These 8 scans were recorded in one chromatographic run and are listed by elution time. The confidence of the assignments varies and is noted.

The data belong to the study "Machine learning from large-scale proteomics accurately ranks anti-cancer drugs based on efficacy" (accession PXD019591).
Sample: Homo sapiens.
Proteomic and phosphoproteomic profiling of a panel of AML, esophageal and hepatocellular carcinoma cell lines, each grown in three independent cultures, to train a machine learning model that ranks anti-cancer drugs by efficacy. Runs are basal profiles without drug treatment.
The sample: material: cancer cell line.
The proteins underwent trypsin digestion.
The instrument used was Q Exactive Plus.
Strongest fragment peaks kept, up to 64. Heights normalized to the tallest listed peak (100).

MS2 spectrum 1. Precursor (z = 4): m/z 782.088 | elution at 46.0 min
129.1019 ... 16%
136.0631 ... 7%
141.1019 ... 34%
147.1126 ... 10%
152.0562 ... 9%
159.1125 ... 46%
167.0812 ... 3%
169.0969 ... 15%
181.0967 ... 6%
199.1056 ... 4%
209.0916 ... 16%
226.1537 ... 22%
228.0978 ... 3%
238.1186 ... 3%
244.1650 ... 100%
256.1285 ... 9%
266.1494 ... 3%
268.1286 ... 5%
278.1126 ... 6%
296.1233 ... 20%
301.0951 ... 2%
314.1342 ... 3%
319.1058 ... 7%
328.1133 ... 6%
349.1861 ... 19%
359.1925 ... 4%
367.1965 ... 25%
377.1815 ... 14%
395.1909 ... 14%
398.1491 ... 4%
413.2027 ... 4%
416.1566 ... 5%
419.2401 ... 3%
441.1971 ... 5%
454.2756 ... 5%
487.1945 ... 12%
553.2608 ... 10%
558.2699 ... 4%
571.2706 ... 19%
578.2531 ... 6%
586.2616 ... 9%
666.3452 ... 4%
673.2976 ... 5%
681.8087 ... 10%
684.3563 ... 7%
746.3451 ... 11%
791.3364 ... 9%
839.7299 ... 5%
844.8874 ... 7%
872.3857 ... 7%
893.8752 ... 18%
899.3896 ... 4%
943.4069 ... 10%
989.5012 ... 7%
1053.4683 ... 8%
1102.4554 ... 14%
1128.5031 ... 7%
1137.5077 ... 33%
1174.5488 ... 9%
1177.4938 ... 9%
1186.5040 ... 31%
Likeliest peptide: EPSVPASC[Carbamidomethyl]AVSATYERS[Phospho]PS[Phospho]PAHLPDDPK
Conf.: 0.35
Could also be: EPSVPASC[Carbamidomethyl]AVS[Phospho]ATYERSPS[Phospho]PAHLPDDPK 0.10; EPSVPASC[Carbamidomethyl]AVS[Phospho]ATYERS[Phospho]PSPAHLPDDPK 0.10; EPSVPASC[Carbamidomethyl]AVSATY[Phospho]ERS[Phospho]PSPAHLPDDPK 0.05
The peaks do not settle the modification site.
Peak annotations, taking the likeliest candidate:
147.1126	y1
244.1650	y2
359.1925	y3
571.2706	y5
684.3563	y6
989.5012	y9
314.1342	b3
413.2027	b4
899.3896	b9
129.1019	y1-H2O
226.1537	y2-H2O
553.2608	y5-H2O
666.3452	y6-H2O
209.0916	b2-H2O
296.1233	b3-H2O
395.1909	b4-H2O
844.8874	b16-NH3^2
199.1056	a2
238.1186	int(PAS-H2O)
256.1285	int(PAS)
301.0951	int(ASC[Carbamidomethyl]-H2O)
319.1058	int(ASC[Carbamidomethyl])
328.1133	int(PDD)
416.1566	int(PASC[Carbamidomethyl])
419.2401	int(PAHL)
441.1971	int(LPDD)
487.1945	int(PASC[Carbamidomethyl]A)
586.2616	int(PASC[Carbamidomethyl]AV)

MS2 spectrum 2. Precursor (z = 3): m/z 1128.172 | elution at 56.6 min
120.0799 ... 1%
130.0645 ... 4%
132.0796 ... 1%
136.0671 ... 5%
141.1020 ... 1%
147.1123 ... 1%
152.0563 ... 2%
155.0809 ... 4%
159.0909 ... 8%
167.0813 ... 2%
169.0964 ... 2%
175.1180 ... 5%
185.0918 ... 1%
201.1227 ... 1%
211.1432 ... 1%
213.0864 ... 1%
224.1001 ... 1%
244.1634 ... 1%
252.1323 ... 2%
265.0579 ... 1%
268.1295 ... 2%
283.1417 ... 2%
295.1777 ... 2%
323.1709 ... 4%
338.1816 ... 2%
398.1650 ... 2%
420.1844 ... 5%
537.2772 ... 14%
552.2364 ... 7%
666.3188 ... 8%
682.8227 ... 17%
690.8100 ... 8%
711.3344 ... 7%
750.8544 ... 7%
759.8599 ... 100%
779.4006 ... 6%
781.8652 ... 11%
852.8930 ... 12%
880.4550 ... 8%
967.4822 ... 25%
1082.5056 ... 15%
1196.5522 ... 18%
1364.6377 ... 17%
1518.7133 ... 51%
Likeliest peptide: SPTTS[Phospho]PIYHNGQDLSWPGPANDSTLEAQYR
Conf.: 0.55
Could also be: S[Phospho]PTTSPIYHNGQDLSWPGPANDSTLEAQYR 0.30; SPTT[Phospho]SPIYHNGQDLSWPGPANDSTLEAQYR 0.10; SPT[Phospho]TSPIYHNGQDLSWPGPANDSTLEAQYR 0.05
The peaks do not settle the modification site.
Peak annotations, taking the likeliest candidate:
175.1180	y1
338.1816	y2
537.2772	y4
666.3188	y5
779.4006	y6
880.4550	y7
967.4822	y8
1082.5056	y9
1196.5522	y10
1364.6377	y12
682.8227	y12^2
711.3344	y13^2
1518.7133	y14
759.8599	y14^2
852.8930	y15^2
185.0918	b2
750.8544	y14-H2O^2
167.0813	b2-H2O
268.1295	b3-H2O
690.8100	b13-H3PO4^2
141.1020	int(PA-CO)
155.0809	int(PG)
169.0964	int(PA)
201.1227	int(LS)
211.1432	int(PI)
252.1323	int(PGP)
265.0579	int(S[Phospho]P)
283.1417	int(PAN)
323.1709	int(PGPA)
398.1650	int(PAND)
552.2364	int(PGPAND)
159.0909	immonium W

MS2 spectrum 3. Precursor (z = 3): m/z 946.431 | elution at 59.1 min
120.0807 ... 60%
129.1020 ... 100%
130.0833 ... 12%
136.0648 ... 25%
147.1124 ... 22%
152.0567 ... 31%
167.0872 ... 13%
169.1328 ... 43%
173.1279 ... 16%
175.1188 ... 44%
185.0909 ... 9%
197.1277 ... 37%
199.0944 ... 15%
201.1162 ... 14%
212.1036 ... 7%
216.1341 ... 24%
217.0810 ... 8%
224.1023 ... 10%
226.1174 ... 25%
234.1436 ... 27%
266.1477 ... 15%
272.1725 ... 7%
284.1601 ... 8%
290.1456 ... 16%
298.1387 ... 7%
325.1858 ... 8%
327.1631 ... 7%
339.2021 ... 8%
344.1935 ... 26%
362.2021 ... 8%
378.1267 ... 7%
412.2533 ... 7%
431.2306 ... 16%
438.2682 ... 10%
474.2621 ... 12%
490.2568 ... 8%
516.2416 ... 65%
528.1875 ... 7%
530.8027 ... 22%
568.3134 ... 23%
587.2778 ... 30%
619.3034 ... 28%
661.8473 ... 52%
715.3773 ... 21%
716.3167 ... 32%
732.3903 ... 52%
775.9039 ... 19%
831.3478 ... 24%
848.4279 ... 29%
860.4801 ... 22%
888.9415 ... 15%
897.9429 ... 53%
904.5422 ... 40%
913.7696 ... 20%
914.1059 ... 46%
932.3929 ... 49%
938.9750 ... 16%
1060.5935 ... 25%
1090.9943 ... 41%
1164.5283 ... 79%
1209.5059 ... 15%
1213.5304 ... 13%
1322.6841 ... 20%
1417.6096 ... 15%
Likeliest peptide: KSPVFS[Phospho]DEDSDLDFDISKLEQQSK
Conf.: 0.55
Could also be: KSPVFSDEDS[Phospho]DLDFDISKLEQQSK 0.45
The peaks do not settle the modification site.
Peak annotations, taking the likeliest candidate:
147.1124	y1
234.1436	y2
362.2021	y3
490.2568	y4
619.3034	y5
732.3903	y6
860.4801	y7
474.2621	y8^2
1060.5935	y9
530.8027	y9^2
1322.6841	y11
661.8473	y11^2
775.9039	y13^2
1213.5304	y20^2
216.1341	b2
412.2533	b4
129.1020	y1-H2O
344.1935	y3-H2O
1090.9943	y19-H3PO4^2
1164.5283	y20-H3PO4^2
1417.6096	b13-H3PO4
913.7696	precursor-H3PO4^3
266.1477	int(SPV-H2O)
284.1601	int(SPV)
378.1267	int(DFD)
431.2306	int(SPVF)
120.0807	immonium F
914.1059	precursor-H3PO4^3 13C

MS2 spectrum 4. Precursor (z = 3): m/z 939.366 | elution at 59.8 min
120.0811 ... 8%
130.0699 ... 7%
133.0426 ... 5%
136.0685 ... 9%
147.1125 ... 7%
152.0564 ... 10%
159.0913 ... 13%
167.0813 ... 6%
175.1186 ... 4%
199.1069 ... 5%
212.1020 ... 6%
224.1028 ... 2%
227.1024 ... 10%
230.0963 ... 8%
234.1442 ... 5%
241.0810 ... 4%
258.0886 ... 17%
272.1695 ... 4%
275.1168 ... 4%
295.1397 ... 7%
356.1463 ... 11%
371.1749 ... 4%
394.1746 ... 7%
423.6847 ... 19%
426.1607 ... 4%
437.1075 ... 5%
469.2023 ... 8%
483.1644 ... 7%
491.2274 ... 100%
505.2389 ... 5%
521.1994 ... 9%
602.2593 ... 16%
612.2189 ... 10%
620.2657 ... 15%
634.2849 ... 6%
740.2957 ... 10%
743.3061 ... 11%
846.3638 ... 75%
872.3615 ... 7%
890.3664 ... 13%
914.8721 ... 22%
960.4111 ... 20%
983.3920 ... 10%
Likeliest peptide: EEGGPC[Carbamidomethyl]LFPGSDS[Phospho]WQENPEEPC[Carbamidomethyl]SK
Conf.: 0.65
Could also be: EEGGPC[Carbamidomethyl]LFPGS[Phospho]DSWQENPEEPC[Carbamidomethyl]SK 0.25
The peaks do not settle the modification site.
Peak annotations, taking the likeliest candidate:
147.1125	y1
234.1442	y2
394.1746	y3
491.2274	y4
620.2657	y5
846.3638	y7
423.6847	y7^2
960.4111	y8
743.3061	b7
890.3664	b8
602.2593	y5-H2O
914.8721	y16-H3PO4^2
241.0810	b2-H2O
872.3615	b8-H2O
199.1069	int(PE-CO)
212.1020	int(NP)
227.1024	int(PE)
230.0963	int(PC[Carbamidomethyl]-CO)
258.0886	int(PC[Carbamidomethyl])
356.1463	int(PEE)
371.1749	int(PC[Carbamidomethyl]L)
469.2023	int(QENP)
120.0811	immonium F
133.0426	immonium C(cam)
159.0913	immonium W

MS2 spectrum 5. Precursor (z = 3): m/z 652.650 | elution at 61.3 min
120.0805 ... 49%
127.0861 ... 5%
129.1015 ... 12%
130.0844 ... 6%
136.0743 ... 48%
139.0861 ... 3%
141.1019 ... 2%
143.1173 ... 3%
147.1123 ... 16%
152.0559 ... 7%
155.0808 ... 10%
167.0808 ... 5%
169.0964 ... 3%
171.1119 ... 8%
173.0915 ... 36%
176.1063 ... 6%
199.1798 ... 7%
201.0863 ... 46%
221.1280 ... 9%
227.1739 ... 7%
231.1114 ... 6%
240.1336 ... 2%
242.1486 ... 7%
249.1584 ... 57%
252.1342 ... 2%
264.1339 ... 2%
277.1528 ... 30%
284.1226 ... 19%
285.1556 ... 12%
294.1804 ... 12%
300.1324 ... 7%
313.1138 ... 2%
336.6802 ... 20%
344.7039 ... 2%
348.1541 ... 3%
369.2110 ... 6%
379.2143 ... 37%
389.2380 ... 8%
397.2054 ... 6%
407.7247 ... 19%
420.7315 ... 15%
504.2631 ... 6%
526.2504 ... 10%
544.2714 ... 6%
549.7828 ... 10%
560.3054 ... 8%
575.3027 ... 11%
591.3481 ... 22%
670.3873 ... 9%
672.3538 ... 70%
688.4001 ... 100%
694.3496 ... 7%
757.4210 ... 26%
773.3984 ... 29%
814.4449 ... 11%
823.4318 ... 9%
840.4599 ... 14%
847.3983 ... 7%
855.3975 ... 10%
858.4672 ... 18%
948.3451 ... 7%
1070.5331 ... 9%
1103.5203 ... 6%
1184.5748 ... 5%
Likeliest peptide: LYIGNLNES[Phospho]VTPADLEK
Conf.: 0.99
Modified residues: phosphorylation on S9
Peak annotations:
147.1123	y1
389.2380	y3
504.2631	y4
575.3027	y5
672.3538	y6
336.6802	y6^2
773.3984	y7
277.1528	b2
129.1015	y1-H2O
130.0844	y1-NH3
1070.5331	y10-H3PO4
1184.5748	y11-H3PO4
544.2714	b5-NH3
249.1584	a2
284.1226	int(PAD)
285.1556	int(IGN)
369.2110	int(VTPA)
397.2054	int(PADL)
526.2504	int(PADLE)
136.0743	immonium Y

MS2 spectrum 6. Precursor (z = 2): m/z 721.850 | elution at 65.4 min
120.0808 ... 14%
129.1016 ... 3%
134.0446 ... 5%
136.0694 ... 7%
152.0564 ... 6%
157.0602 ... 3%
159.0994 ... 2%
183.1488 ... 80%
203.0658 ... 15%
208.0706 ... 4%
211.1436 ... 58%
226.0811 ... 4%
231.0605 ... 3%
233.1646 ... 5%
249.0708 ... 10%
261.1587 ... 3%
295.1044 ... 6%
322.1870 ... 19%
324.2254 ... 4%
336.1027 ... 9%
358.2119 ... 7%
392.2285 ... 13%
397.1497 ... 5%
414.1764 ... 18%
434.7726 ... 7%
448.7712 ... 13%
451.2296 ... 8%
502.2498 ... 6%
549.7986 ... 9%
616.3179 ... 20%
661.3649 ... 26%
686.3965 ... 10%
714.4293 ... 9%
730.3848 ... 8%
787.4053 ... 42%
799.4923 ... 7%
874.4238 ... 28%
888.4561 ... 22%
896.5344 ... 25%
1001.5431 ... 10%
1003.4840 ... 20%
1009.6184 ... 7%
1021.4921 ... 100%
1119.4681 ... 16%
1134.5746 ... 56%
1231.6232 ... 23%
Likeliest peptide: LPIFSRLS[Phospho]ISDD
Conf.: 0.98
Modified residues: phosphorylation on S8
Peak annotations:
134.0446	y1
249.0708	y2
336.1027	y3
1119.4681	y9
211.1436	b2
324.2254	b3
714.4293	b6
231.0605	y2-H2O
874.4238	y8-H3PO4
1021.4921	y9-H3PO4
1134.5746	y10-H3PO4
1231.6232	y11-H3PO4
616.3179	y11-H3PO4^2
896.5344	b8-H3PO4
448.7712	b8-H3PO4^2
1009.6184	b9-H3PO4
183.1488	a2
203.0658	int(SD)
233.1646	int(IF-CO)
261.1587	int(IF)
358.2119	int(PIF)
120.0808	immonium F

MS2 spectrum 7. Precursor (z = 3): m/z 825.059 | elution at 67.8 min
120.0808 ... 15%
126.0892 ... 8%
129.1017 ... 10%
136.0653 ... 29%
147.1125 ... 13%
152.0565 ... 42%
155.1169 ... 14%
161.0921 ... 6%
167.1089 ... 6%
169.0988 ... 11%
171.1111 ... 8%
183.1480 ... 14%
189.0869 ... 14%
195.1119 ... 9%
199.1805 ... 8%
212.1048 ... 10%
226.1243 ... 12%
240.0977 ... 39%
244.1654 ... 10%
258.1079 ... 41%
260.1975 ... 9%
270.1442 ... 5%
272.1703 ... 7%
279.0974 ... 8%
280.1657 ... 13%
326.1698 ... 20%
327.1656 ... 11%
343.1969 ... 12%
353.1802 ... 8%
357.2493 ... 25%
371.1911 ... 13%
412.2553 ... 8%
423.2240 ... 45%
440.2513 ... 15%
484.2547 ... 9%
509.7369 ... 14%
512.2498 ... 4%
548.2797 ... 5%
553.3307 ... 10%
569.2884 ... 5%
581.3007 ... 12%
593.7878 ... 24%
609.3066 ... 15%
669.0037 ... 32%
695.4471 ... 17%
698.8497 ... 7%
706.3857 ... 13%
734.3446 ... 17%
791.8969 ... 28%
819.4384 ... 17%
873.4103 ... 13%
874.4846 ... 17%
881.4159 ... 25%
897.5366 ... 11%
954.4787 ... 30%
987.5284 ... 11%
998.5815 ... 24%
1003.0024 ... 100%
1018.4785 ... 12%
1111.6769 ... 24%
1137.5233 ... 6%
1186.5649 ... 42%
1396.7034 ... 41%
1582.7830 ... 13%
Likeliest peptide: TSS[Phospho]LPPLDWPLPAHFGQC[Carbamidomethyl]ELK
Conf.: 0.90
Could also be: TS[Phospho]SLPPLDWPLPAHFGQC[Carbamidomethyl]ELK 0.05
The peaks do not settle the modification site.
Modified residues: phosphorylation on S3 and carbamidomethylation on C18
Peak annotations, taking the likeliest candidate:
147.1125	y1
260.1975	y2
734.3446	y6
881.4159	y7
1018.4785	y8
509.7369	y8^2
1186.5649	y10
593.7878	y10^2
1396.7034	y12
698.8497	y12^2
1582.7830	y13
791.8969	y13^2
954.4787	y16^2
1003.0024	y17^2
189.0869	b2
129.1017	y1-H2O
258.1079	b3-H3PO4
371.1911	b4-H3PO4
161.0921	a2
169.0988	int(PA)
195.1119	int(PP)
326.1698	int(PLD)
423.2240	int(PPLD)
512.2498	int(PLDW)
609.3066	int(PPLDW)
120.0808	immonium F

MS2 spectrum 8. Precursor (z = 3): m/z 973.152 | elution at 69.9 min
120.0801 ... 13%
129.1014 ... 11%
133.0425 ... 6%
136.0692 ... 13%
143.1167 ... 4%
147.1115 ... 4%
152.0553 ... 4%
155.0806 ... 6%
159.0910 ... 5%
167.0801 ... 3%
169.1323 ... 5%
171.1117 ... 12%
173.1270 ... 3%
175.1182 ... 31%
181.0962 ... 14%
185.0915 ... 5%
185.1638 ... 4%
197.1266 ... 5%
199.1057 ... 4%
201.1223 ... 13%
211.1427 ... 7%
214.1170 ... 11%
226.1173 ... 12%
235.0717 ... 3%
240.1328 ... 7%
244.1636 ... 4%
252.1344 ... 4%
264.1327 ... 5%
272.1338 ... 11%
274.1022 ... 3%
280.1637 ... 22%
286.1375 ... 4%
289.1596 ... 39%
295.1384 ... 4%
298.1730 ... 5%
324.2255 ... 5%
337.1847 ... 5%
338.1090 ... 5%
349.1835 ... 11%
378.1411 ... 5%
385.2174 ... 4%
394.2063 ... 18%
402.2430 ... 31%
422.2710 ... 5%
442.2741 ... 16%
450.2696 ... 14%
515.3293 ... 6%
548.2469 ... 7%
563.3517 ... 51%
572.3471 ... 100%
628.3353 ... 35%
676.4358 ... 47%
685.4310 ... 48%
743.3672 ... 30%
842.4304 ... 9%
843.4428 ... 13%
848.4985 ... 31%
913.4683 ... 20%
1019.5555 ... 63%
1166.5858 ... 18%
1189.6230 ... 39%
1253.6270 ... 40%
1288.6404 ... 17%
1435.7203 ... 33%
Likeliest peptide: AVS[Phospho]PLLLTTTNSSEGLSM[Oxidation]GNYIGLINR
Conf.: 0.99
Modified residues: phosphorylation on S3 and oxidation on M18
Peak annotations:
175.1182	y1
289.1596	y2
402.2430	y3
515.3293	y4
572.3471	y5
685.4310	y6
848.4985	y7
1019.5555	y9
1166.5858	y10
1253.6270	y11
171.1117	b2
338.1090	b3
548.2469	b5
272.1338	y2-NH3
385.2174	y3-NH3
1189.6230	y11-CH4SO
240.1328	b3-H3PO4
337.1847	b4-H3PO4
450.2696	b5-H3PO4
563.3517	b6-H3PO4
676.4358	b7-H3PO4
143.1167	a2
173.1270	int(LS-CO)
201.1223	int(LS)
211.1427	int(PL)
235.0717	int(SM[Oxidation])
274.1022	int(SEG)
324.2255	int(PLL)
378.1411	int(S[Phospho]PL)